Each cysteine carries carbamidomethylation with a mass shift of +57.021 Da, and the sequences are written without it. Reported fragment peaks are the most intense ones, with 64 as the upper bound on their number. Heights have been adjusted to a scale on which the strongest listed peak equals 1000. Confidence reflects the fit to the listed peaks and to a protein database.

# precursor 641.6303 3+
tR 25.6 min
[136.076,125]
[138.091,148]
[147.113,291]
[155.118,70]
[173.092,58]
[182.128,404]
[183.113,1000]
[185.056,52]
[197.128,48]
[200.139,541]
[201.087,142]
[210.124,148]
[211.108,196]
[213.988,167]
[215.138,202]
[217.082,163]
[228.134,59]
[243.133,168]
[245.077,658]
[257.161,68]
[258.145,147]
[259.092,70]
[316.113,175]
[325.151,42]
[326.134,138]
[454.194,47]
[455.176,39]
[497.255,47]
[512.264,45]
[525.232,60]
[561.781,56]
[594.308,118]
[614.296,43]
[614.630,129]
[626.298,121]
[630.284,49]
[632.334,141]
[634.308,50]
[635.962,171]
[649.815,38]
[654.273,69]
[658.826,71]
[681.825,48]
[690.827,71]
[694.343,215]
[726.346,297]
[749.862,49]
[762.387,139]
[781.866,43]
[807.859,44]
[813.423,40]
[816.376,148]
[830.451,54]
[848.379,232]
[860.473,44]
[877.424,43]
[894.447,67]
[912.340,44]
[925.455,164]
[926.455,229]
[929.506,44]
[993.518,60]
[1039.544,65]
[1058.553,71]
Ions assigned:
y1 +K	147.113
y2 2+ +Q	138.091
y7	894.447
y8 +V	993.518
y8 2+	497.255
y9 2+ +E	561.781
y10 2+ +E	626.298
y11 2+ +E	690.827
y12 2+ +A	726.346
y14 2+ +DE	848.379
b2 +QV	228.134
y2-H2O	257.161
y2-NH3	258.145
y7-CH4SO	830.451
y7-NH3	877.424
y9-CH4SO	1058.553
y10-CH4SO 2+	594.308
y11-CH4SO 2+	658.826
y11-H2O 2+	681.825
y12-CH4SO 2+	694.343
y13-H2O 2+	781.866
y14-CH4SO 2+	816.376
b2-H2O	210.124
b2-NH3	211.108
b3-H2O	325.151
b3-NH3	326.134
b4-H2O	454.194
b4-NH3	455.176
b5-H2O	525.232
b6-H2O	654.273
a2	200.139
precursor-NH3 3+	635.962
int(DEA)	316.113
Match: QVDEAEEEVTRM(+15.99)NTQK
Est. probability: 99%
PTMs: oxidation on M12; Calculated mass: 1921.8687 Da; Matched intensity: 47%; Backbone bonds with an ion: 9 of 15; Measured neutral mass: 1921.869 Da; Stretches of unproven order: Q1-V2, D3-E4, T10-T14

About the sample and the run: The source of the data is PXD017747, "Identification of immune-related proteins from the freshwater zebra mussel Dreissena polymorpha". The sample is from Dreissena polymorpha. The proteins underwent trypsin digestion. Instrument | Q Exactive HF.